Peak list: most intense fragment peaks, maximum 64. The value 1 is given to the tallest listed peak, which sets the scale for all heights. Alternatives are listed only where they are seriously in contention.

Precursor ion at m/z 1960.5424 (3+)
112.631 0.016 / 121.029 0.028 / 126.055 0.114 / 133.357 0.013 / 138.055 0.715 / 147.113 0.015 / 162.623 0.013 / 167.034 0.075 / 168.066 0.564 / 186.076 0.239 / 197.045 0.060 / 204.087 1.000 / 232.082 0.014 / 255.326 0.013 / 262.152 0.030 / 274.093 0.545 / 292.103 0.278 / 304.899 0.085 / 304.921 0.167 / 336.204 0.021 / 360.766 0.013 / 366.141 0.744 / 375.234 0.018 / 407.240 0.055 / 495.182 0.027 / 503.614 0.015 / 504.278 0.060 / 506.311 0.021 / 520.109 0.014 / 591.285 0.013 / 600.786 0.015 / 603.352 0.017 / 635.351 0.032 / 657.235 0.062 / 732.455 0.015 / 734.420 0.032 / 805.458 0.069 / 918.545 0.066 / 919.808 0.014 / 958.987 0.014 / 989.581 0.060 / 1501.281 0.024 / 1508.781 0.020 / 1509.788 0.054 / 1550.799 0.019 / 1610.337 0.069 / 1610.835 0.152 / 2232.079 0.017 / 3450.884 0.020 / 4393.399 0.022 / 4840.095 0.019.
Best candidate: VVHAVEVALATFNAESN[+2861.0001]GSYLQLVEISR isolated at M+2 (0.90)
Modifications: an N-glycan of composition HexNAc5Hex6NeuAc3 on N17 | Formula: C243H390N44O122 | Bond coverage: 12 of 27 | From protein: Alpha-2-HS-glycoprotein (AHSG, P12763) | Protein positions: 160-187 | Neutral mass: 5878.605 Da (M+2 peak)
Ion assignments:
112.631 0.016 ? / 121.029 0.028 ? / 126.055 0.114 ? / 133.357 0.013 ? / 138.055 0.715 oxonium HexNAc fragment / 147.113 0.015 ? / 162.623 0.013 ? / 167.034 0.075 ? / 168.066 0.564 oxonium HexNAc-2H2O / 186.076 0.239 oxonium HexNAc-H2O / 197.045 0.060 ? / 204.087 1.000 oxonium HexNAc / 232.082 0.014 ? / 255.326 0.013 ? / 262.152 0.030 y2 / 274.093 0.545 oxonium NeuAc-H2O / 292.103 0.278 oxonium NeuAc / 304.899 0.085 ? / 304.921 0.167 ? / 336.204 0.021 b3 / 360.766 0.013 ? / 366.141 0.744 oxonium HexHexNAc / 375.234 0.018 y3 / 407.240 0.055 b4 / 495.182 0.027 ? / 503.614 0.015 ? / 504.278 0.060 y4 / 506.311 0.021 b5 / 520.109 0.014 ? / 591.285 0.013 ? / 600.786 0.015 ? / 603.352 0.017 y5 / 635.351 0.032 b6 / 657.235 0.062 oxonium HexHexNAcNeuAc / 732.455 0.015 ? / 734.420 0.032 b7 / 805.458 0.069 b8 / 918.545 0.066 b9 / 919.808 0.014 ? / 958.987 0.014 ? / 989.581 0.060 b10 / 1501.281 0.024 ? / 1508.781 0.020 Y0^2 / 1509.788 0.054 ? / 1550.799 0.019 ? / 1610.337 0.069 Y1^2 / 1610.835 0.152 Y1^2 M+1 / 2232.079 0.017 ? / 3450.884 0.020 ? / 4393.399 0.022 ? / 4840.095 0.019 ?.

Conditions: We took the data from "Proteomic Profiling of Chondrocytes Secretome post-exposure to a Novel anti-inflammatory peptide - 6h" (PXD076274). In terms of species, the sample is from Homo sapiens. The study tests an anti-inflammatory peptide (PTD-p65) targeting NF-κB p65 signalling as a therapy for osteoarthritis. TNFα-stimulated SW1353 chondrosarcoma chondrocytes were pretreated with the peptide, and their secreted proteins after 6 h of treatment were profiled by label-free LC-MS/MS. Conditions of this sample: strain: SW1353. The digest was prepared with trypsin. The data come from Q Exactive HF.